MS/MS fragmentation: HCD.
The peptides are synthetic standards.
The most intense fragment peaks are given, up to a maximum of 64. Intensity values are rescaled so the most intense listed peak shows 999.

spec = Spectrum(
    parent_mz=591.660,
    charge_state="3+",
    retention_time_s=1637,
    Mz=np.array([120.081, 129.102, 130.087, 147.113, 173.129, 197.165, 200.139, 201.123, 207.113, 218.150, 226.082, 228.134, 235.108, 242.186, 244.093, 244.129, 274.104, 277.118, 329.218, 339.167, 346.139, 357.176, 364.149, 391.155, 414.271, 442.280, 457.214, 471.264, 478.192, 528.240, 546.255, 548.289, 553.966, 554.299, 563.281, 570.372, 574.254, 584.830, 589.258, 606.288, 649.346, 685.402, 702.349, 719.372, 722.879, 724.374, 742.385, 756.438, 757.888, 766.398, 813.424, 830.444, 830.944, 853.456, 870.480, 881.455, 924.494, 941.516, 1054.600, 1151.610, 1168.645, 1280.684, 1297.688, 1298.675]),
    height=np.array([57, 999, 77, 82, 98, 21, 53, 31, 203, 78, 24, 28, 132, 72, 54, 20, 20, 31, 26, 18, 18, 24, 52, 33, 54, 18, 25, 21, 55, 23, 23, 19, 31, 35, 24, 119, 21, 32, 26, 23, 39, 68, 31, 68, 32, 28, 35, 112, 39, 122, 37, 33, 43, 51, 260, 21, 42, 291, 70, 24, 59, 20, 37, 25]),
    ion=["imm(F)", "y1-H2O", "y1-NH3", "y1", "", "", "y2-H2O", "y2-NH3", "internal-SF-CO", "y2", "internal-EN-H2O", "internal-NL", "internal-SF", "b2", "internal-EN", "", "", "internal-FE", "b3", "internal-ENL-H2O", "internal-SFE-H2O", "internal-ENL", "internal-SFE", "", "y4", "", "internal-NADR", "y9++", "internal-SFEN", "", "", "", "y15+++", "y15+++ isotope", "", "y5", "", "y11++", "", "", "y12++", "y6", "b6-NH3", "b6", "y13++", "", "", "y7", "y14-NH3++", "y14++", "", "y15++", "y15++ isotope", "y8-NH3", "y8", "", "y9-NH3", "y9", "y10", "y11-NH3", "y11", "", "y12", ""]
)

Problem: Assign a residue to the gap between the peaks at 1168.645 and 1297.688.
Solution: The gap equals 129.043 and corresponds to glutamate (E), which has a residue mass of 129.043.

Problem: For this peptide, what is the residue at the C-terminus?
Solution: Lysine (K).

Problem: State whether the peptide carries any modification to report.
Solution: No modifications to list.

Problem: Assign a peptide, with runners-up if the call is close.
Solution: IKSFENLANADRPVAK [0.99]